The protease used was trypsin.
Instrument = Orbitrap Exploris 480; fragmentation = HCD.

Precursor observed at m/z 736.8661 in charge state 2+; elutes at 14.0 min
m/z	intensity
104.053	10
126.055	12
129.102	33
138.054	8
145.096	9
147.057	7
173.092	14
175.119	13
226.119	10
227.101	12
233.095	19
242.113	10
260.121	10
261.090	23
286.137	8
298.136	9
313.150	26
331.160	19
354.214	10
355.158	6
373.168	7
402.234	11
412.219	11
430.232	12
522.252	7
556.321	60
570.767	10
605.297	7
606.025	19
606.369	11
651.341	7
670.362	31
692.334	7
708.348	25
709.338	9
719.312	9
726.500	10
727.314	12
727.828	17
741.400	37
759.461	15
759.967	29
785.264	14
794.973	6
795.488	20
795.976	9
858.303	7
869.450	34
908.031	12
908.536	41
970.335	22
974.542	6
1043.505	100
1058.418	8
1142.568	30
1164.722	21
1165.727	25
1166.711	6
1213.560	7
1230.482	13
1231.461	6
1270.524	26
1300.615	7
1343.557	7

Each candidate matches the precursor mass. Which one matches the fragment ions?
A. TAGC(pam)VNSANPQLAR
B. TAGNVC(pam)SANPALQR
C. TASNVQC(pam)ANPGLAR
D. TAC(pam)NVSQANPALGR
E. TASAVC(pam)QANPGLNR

E
Matched b and y ion counts: 2 for A, 2 for B, 3 for C, 2 for D and 12 for E.

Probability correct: 90%
Explained peaks: a2 at 145.10; b2 at 173.09; y1 at 175.12; b3-H2O at 242.11; b3 at 260.12; b4-H2O at 313.15; b4 at 331.16; a5 at 402.23; b5-H2O at 412.22; b5 at 430.23; y9 2+ at 522.25; y5 at 556.32; y6 at 670.36; y7 at 741.40; y8 at 869.45; y9 at 1043.51; y10 at 1142.57